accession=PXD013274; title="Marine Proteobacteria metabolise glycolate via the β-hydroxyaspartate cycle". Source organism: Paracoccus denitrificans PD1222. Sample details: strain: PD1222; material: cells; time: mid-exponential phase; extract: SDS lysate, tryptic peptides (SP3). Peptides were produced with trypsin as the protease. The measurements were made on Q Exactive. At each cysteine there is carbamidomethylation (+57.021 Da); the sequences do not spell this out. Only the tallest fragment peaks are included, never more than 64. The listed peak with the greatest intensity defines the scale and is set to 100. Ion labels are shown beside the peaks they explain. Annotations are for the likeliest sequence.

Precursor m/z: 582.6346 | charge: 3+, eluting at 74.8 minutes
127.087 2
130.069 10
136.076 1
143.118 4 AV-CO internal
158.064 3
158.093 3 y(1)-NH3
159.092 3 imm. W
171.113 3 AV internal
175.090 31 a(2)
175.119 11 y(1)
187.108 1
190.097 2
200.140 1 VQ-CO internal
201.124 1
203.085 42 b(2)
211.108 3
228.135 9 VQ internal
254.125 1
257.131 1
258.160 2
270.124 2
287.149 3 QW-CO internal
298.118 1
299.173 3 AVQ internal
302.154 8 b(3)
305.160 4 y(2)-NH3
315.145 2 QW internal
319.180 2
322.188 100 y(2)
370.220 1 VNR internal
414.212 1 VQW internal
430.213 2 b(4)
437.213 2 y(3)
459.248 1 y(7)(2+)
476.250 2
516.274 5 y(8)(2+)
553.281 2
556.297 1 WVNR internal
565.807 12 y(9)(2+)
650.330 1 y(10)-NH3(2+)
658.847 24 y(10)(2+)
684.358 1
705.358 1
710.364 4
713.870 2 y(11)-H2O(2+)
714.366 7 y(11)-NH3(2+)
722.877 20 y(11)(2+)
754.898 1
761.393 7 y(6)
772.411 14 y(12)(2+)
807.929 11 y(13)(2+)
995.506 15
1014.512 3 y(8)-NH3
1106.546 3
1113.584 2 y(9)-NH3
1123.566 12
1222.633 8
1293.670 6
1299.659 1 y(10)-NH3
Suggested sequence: MAVQWVNRPNLDFR
Match confidence: 0.99
Mods: none | Calculated monoisotopic mass: 1744.8831 Da | Intensity explained: 79% | Bonds covered: 11 of 13 | From protein: Multifunctional fusion protein (cysC, A1BAB6) | Protein positions: 253-266 | Species: Paracoccus denitrificans | Observed mass: 1744.882 Da